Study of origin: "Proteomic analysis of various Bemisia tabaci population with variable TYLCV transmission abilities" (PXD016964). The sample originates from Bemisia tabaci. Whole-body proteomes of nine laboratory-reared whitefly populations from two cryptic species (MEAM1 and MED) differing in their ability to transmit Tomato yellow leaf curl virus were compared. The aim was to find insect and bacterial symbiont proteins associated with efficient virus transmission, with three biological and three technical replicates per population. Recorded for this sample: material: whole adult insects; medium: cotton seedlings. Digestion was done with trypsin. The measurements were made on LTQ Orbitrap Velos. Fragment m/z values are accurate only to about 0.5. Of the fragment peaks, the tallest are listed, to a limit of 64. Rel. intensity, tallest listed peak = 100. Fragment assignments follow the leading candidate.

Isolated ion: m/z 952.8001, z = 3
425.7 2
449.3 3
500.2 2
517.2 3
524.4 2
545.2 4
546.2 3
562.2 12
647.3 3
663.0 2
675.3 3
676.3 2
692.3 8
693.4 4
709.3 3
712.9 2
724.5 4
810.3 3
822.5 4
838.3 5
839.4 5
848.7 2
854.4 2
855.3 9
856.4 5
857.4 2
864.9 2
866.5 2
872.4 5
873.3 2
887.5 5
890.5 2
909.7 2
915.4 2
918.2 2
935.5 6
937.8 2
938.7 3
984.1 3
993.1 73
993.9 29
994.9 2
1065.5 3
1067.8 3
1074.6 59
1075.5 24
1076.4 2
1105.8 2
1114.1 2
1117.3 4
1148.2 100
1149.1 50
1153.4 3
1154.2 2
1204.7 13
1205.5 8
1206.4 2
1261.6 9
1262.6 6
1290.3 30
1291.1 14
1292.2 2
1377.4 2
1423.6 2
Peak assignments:
724.5,y6
839.4,y7
663.0,y12++
1423.6,y13
993.1,y18++
1074.6,y19++
1148.2,y20++
1204.7,y21++
1261.6,y22++
1290.3,y23++
449.3,b4
562.2,b5
709.3,b6
872.4,b7
810.3,b14++
822.5,y7-NH3
545.2,b5-NH3
692.3,b6-NH3
855.3,b7-NH3
693.4,b6-NH3 isotope
856.4,b7-NH3 isotope
873.3,b7 isotope
Call: NYGNIFYPDSFDVSGLDIDSIVHIR
Reliability: secure
Mods: none | Chemical formula: C130H190N32O41 | Calculated monoisotopic mass: 2855.3766 Da | Matched intensity: 61% | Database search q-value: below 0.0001 | From protein: Nuclear pore complex protein Nup98-Nup96 (BEMITA_LOCUS4646, A0A9P0F2D6) | Protein positions: 847-871 | Species: Bemisia tabaci | Measured neutral mass: 2855.378 Da